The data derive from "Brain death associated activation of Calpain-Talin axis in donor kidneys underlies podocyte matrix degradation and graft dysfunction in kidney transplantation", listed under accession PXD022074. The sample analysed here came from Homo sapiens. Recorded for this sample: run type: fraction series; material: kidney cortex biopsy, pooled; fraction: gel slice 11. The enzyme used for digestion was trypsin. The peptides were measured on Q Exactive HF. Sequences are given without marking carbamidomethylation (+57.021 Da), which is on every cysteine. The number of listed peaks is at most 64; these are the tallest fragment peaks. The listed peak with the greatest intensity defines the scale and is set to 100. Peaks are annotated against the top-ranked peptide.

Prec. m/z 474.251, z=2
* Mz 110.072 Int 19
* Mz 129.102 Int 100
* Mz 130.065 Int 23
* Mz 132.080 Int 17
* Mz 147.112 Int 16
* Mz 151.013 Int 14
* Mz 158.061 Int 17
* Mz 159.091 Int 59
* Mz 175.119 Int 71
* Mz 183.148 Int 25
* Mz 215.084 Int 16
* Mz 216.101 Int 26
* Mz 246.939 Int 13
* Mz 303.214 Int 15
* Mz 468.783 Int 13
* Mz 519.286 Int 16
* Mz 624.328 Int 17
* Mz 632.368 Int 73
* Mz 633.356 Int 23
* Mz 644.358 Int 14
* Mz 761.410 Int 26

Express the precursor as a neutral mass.
Taking the proton mass 1.00728 off the m/z and then multiplying by 2 gives 946.487 Da.

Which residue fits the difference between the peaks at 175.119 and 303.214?
The step is 128.095; lysine (K) has residue mass 128.095 and matches it.

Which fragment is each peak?
159.091 = imm. W, 175.119 = y1, 303.214 = y2, 519.286 = y4, 632.368 = y5, 761.410 = y6

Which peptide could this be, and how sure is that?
{"WELSEKR": 0.98}

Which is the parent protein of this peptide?
Arylsulfatase L (ARSL, P51690), residues 184 to 190.

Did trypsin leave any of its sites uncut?
Yes, 1; the enzyme did not cut after K6.